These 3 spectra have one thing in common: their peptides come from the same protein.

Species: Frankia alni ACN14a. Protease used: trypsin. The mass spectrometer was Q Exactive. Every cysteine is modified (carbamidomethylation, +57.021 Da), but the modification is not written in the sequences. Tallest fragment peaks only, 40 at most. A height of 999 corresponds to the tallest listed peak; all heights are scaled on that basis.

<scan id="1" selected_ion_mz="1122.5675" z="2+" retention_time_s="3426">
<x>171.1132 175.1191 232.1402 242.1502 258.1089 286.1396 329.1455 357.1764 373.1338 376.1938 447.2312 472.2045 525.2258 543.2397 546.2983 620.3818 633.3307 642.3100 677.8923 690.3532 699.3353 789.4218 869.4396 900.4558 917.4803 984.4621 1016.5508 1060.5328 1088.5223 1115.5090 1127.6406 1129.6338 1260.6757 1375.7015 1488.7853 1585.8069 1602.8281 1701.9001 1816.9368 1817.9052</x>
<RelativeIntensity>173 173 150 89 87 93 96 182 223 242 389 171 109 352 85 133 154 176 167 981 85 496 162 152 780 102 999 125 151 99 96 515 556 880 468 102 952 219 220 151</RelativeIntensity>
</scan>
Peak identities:
1016.5508	y11
690.3532	y8
1602.8281	y16
1375.7015	y14
917.4803	y10
1260.6757	y13
1129.6338	y12
789.4218	y9
1488.7853	y15
447.2312	y5
543.2397	b6
376.1938	y4
373.1338	internal-ADAD
1816.9368	y18
1701.9001	y17
357.1764	b4
642.3100	b7
171.1132	b2
175.1191	y1
869.4396	b9
633.3307	y7
900.4558	y10-NH3
232.1402	y2
525.2258	b6-H2O
984.4621	b10
1585.8069	y16-NH3
1115.5090	b11
329.1455	internal-DVN
286.1396	internal-VAD
242.1502	b3
258.1089	internal-ADA
546.2983	y6
Putative peptide: AVADADVNLDMIVQVGSVAGSGR
Probability correct: 0.99

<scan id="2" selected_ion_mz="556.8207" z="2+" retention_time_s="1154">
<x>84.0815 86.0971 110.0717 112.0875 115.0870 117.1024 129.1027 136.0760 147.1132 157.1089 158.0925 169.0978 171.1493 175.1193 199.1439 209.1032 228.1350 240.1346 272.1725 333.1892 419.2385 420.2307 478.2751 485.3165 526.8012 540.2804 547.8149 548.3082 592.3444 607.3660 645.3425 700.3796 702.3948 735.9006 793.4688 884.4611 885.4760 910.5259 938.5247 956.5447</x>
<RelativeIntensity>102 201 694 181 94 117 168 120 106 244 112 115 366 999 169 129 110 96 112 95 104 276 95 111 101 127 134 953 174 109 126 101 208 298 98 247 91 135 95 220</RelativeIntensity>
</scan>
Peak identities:
175.1193	y1
548.3082	precursor-NH3++
110.0717	Imm-H
420.2307	b7++
157.1089	y1-H2O
702.3948	b6
112.0875	Imm-R-NH3
910.5259	a8
547.8149	precursor-H2O++
136.0760	Imm-Y
158.0925	y1-NH3
607.3660	y5
793.4688	y7
938.5247	b8
Putative peptide: RYSVPVHVR
Probability correct: 0.99

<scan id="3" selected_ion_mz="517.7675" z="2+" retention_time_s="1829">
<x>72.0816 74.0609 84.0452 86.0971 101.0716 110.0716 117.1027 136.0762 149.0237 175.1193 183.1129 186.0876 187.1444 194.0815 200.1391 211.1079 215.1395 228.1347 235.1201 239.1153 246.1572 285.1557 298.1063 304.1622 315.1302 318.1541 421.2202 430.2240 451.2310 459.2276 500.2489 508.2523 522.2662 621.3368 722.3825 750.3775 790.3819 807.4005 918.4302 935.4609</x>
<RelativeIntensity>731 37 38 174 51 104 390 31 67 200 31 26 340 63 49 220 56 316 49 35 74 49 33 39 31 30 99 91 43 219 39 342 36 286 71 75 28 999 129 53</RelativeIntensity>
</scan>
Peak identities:
807.4005	y7
72.0816	Imm-V
508.2523	y4
228.1347	b2
621.3368	y5
211.1079	b2-NH3
459.2276	y8-H2O++
175.1193	y1
86.0971	Imm-L/I
918.4302	y8-NH3
750.3775	y6
935.4609	y8
101.0716	Imm-Q
285.1557	b3
200.1391	a2
451.2310	y3
304.1622	y2
84.0452	Imm-E-H2O
315.1302	internal-QGE
790.3819	y7-NH3
186.0876	internal-QG
Putative peptide: VQGEIGFER
Probability correct: 0.99

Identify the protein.
Aspartokinase (ask, Q0RT24).

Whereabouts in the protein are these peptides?
RYSVPVHVR (222-230), AVADADVNLDMIVQVGSVAGSGR (285-307), VQGEIGFER (329-337).

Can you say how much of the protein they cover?
41 of the 422 residues, or 10%.